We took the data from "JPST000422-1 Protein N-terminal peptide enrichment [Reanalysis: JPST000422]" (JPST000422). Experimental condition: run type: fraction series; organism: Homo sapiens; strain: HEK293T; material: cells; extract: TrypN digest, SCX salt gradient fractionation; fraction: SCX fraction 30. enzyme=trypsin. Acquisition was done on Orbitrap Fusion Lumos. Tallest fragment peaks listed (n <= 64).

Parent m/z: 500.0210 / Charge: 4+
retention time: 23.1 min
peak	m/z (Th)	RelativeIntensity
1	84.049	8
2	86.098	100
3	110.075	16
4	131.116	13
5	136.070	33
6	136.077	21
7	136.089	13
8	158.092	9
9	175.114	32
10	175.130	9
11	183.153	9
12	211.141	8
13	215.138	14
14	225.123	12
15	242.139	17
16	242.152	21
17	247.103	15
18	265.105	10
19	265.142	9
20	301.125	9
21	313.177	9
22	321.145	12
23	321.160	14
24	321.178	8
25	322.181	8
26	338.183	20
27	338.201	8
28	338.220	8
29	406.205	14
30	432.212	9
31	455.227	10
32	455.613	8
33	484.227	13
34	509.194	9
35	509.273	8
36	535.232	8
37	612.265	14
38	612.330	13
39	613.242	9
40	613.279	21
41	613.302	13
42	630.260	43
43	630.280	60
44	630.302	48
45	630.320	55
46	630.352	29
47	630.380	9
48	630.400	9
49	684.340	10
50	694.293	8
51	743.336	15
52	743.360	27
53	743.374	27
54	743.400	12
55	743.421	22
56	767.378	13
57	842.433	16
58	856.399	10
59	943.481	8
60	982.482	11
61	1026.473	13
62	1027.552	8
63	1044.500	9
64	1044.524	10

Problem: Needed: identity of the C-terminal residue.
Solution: It is arginine (R).

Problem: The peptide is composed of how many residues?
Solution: 16 residues in total.

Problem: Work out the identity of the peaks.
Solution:
175.114	y1 +R
338.183	y2 +Y
630.280	y4 +EY
743.374	y5 +I
242.152	b2 +LQ
313.177	b3 +A
613.302	b5 +YH
842.433	b7 +TQ
943.481	b8 +T
1044.500	b9 +T
158.092	y1-NH3
321.160	y2-NH3
484.227	y3-NH3
612.265	y4-H2O
613.279	y4-NH3
684.340	y11-NH3^2
225.123	b2-NH3
1026.473	b9-H2O
211.141	int(PL)
301.125	int(YH)
432.212	int(TQTT)
86.098	imm L/I
136.077	imm Y

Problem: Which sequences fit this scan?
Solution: LQAYHTQTTPLIEYYR
P(correct): 99%

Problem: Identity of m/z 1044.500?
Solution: m/z: 1044.500 | Ion: b9 | Description: the first 9 residues (LQAYHTQTT), charge 1+

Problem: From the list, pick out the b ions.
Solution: b2, b3, b5, b7, b8 and b9.